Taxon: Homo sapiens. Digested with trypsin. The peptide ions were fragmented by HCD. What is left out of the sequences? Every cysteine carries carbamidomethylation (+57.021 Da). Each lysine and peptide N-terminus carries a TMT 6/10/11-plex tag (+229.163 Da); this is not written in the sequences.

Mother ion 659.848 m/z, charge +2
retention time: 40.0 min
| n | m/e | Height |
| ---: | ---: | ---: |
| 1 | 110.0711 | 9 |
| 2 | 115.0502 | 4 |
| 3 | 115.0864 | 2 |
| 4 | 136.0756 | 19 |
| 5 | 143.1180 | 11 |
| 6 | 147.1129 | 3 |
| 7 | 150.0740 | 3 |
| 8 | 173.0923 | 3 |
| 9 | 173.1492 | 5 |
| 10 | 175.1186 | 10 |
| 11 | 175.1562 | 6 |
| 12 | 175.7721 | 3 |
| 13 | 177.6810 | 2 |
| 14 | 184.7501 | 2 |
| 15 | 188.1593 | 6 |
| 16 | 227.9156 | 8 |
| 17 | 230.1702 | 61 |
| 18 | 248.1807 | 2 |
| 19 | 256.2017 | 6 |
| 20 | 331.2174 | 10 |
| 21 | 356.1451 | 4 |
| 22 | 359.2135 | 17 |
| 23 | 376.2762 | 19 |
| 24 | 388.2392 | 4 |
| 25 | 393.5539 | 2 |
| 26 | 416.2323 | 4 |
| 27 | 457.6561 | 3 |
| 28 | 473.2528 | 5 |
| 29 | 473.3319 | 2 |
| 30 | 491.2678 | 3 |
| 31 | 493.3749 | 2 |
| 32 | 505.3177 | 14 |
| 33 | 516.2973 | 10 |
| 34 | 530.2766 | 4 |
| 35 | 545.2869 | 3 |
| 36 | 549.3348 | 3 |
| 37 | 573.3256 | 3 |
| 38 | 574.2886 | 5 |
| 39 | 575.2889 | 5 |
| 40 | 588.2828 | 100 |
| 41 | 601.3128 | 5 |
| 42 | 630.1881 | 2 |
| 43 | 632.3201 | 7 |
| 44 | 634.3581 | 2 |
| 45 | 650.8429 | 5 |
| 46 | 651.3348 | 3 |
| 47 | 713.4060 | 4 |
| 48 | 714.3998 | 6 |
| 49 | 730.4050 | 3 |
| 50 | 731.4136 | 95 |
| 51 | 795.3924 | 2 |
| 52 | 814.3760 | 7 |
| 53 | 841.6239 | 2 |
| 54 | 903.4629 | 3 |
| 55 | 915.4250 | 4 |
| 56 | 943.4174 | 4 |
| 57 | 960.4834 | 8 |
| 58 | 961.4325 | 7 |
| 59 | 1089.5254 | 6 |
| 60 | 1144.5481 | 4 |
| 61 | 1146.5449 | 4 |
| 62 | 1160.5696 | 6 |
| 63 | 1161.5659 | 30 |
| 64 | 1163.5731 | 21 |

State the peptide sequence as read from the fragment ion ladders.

Given a precursor m/z of 659.848 and a charge of 2+, the neutral mass equals 1317.681 Da.

y series, reading in from the C-terminus, initial value water plus a proton (19.018):
y1 376.2762: +357.2584 = K(+229.16)
y2 505.3177: +129.0415 = E
y3 634.3581: +129.0404 = E
y4 731.4136: +97.0555 = P
y6 903.4629: +172.0493 = a gap, perhaps D + G
y7 960.4834: +57.0205 = G
The last y ion falls 358.21 short of MH+, which corresponds to E with the terminal +229.16

b ladder (N-terminus first), start = proton (1.007):
b1 359.2135: +358.2062 = E with the terminal +229.16
b2 416.2323: +57.0188 = G
b3 473.2528: +57.0205 = G
b4 588.2828: +115.0300 = D
b6 814.3760: +226.0932 = a gap, perhaps E + P
b7 943.4174: +129.0414 = E
From the last b ion to the whole peptide (MH+, less water): 357.26 = K(+229.16)

The match is the peptide EGGDPEEK. Its calculated mass is 1317.682 Da.

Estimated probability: 0.99
Explained peaks:
mz,ion
376.2762,y1
505.3177,y2
634.3581,y3
731.4136,y4
903.4629,y6
960.4834,y7
359.2135,b1
416.2323,b2
473.2528,b3
588.2828,b4
814.3760,b6
943.4174,b7
713.4060,y4-H2O
331.2174,a1
388.2392,a2
915.4250,a7
650.8429,precursor-H2O²⁺
651.3348,precursor-NH3²⁺
115.0502,int(GG)
356.1451,int(PEE)
230.1702,intact tag